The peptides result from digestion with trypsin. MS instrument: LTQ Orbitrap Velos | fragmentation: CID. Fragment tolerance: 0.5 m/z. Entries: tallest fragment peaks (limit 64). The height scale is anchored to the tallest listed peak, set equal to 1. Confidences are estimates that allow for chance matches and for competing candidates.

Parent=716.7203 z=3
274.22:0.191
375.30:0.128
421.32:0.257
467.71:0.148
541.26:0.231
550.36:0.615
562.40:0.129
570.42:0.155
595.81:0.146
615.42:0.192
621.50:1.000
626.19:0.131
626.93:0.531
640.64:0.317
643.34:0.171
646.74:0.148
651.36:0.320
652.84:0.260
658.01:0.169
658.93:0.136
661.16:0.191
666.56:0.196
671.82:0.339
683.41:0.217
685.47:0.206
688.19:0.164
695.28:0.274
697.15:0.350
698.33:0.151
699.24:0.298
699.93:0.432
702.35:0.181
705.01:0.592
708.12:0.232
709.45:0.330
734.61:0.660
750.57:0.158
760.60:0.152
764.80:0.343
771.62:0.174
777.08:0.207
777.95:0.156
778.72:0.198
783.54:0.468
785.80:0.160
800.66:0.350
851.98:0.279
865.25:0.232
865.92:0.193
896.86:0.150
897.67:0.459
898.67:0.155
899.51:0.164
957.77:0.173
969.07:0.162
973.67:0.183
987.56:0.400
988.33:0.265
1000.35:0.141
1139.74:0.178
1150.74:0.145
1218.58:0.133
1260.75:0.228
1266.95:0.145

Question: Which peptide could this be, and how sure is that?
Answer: RDDIGIILINQYIAEM(ox)VR, probability 99%

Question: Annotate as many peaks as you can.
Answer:
| m/z | ion |
|---|---|
| 621.50 | y5 |
| 734.61 | y6 |
| 550.36 | y4 |
| 626.93 | y10++ |
| 783.54 | b7 |
| 897.67 | y7 |
| 987.56 | b17++ |
| 764.80 | b13++ |
| 699.24 | b12-H2O++ |
| 421.32 | y3 |
| 708.12 | b12++ |
| 683.41 | y11++ |
| 274.22 | y2 |
| 1139.74 | y9 |
| 570.42 | y9++ |
| 898.67 | y7 isotope |
| 562.40 | b10++ |

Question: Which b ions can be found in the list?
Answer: b7, b10, b12, b13 and b17.

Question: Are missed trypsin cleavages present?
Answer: Cleavage did not occur after R1; the total is 1.

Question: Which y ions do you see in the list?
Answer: y2, y3, y4, y5, y6, y7, y9, y10 and y11.